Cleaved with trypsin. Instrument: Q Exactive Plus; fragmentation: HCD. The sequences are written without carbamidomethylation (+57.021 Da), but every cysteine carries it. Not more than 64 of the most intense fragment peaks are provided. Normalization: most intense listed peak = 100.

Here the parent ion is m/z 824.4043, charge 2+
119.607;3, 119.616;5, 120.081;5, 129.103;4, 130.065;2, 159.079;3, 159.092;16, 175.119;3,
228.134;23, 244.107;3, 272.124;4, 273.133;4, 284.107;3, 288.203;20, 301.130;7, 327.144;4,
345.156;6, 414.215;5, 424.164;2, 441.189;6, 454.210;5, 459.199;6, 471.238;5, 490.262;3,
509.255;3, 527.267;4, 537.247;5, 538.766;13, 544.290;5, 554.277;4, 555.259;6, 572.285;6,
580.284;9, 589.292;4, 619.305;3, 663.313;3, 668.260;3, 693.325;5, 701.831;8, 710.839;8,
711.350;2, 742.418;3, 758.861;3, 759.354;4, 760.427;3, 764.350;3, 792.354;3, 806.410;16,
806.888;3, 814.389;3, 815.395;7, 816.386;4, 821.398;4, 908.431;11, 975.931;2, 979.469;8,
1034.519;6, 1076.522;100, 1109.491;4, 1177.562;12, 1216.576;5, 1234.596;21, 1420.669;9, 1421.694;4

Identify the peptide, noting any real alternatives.
INWGTPASTTESDIR, probability 0.99

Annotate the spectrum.
1076.522 = y10; 228.134 = b2; 1234.596 = y12; 288.203 = y2; 159.092 = Imm-W; 538.766 = y10 2+; 1177.562 = y11; 908.431 = y8; 1420.669 = y13; 580.284 = y11-H2O 2+; 701.831 = y13-H2O 2+; 710.839 = y13 2+; 979.469 = y9; 301.130 = int. NW; 815.395 = precursor-H2O 2+; 572.285 = b5; 459.199 = int. NWGT; 555.259 = b5-NH3; 345.156 = int. WGT; 414.215 = b3; 1216.576 = y12-H2O; 471.238 = b4; 544.290 = a5; 454.210 = b4-NH3; 554.277 = b5-H2O; 327.144 = int. WGT-H2O; 821.398 = y7; 589.292 = y11 2+; 759.354 = y14-NH3 2+; 273.133 = int. NW-CO; 244.107 = int. WG; 175.119 = y1; 758.861 = y14-H2O 2+; 619.305 = y5; 490.262 = y4

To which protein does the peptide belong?
VWA domain-containing protein (WBGene00108246, A0A2A6D181, Pristionchus pacificus), residues 273 to 287.

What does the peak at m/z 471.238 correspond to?
It is b4 at m/z 471.238: the first 4 residues (INWG), charge 1+.

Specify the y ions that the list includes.
y1, y2, y4, y5, y7, y8, y9, y10, y11, y12 and y13.

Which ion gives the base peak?
m/z 1076.522 is labelled y10, which refers to the last 10 residues (PASTTESDIR), charge 1+.